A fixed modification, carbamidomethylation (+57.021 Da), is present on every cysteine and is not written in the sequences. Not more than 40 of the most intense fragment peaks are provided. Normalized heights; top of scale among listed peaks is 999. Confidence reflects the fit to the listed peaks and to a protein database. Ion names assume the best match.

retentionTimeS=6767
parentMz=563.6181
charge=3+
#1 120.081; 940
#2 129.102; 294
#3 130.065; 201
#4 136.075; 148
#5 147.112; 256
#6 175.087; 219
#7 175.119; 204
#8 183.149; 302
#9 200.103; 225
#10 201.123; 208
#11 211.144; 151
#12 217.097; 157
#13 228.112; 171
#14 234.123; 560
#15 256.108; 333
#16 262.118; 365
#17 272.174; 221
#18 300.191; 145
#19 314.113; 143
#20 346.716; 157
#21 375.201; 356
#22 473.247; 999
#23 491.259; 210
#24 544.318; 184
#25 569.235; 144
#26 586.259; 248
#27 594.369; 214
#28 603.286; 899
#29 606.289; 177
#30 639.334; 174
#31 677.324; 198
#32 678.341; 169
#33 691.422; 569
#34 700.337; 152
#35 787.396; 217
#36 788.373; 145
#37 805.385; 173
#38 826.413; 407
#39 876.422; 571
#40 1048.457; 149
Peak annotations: 147.112 y1 +K; 491.259 y4 +W(ox)AA; 606.289 y5 +D; 677.324 y6 +A; 805.385 y7 +Q; 876.422 y8 +A; 262.118 b2 +NF; 375.201 b3 +I; 603.286 b5 +NN; 700.337 b6 +P; 129.102 y1-H2O; 201.123 y2-NH3; 473.247 y4-H2O; 586.259 b5-NH3; 234.123 a2; 183.149 int. PL-CO; 200.103 int. AQ; 211.144 int. PL; 120.081 immonium F
Rank 1: NFINNPLAQADW(ox)AAK (prob. 0.70)

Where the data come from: Derived from Mus musculus. Experimental condition: strain: Pkd1 flox/flox; Pax8rtTA; TetOCre; material: primary kidney cell culture; extract: anti-Anks3 immunoprecipitate, 75 kDa gel band. The digesting enzyme was trypsin. MS used: Q Exactive Plus.